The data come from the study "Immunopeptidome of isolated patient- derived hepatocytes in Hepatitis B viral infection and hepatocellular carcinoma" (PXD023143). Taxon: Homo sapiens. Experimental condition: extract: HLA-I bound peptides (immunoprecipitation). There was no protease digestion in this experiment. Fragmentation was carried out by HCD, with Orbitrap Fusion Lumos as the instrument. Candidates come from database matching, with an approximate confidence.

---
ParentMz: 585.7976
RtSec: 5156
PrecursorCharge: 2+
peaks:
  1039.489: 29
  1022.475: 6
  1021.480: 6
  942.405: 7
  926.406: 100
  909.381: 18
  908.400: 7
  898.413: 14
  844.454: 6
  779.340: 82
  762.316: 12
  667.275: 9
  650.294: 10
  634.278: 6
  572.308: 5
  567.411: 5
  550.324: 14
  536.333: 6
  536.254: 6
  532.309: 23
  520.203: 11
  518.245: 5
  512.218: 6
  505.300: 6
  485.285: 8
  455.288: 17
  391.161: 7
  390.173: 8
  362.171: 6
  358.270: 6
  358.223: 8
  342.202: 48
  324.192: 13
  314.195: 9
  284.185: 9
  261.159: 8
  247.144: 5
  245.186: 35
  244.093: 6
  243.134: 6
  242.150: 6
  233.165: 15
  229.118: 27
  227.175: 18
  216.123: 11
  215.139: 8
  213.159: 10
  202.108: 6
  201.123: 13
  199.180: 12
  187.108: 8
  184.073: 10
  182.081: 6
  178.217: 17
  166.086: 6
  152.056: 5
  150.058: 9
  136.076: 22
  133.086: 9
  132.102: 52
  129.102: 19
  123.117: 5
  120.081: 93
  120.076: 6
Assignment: KMFENEFLL, 99%
Theoretical neutral mass: 1169.5791 Da
Mass error: +1.3 ppm
Matched intensity: 55%
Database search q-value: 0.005
Taxon: Homo sapiens
Measured neutral mass: 1169.581 Da
Residues whose order the peaks leave open: K1-E4
Peak assignments: 120.08 imm(F), 132.10 y1, 227.18 y2-H2O, 233.17 internal-FL-CO, 244.09 internal-EN, 245.19 y2, 261.16 internal-FL, 390.17 b6++, 391.16 internal-FEN, 518.25 b4-H2O, 520.20 internal-FENE, 536.25 b4, 650.29 b5, 762.32 b6-NH3, 779.34 b6, 898.41 a7, 908.40 b7-H2O, 909.38 b7-NH3, 926.41 b7, 1021.48 b8-H2O, 1022.48 b8-H2O M+1, 1039.49 b8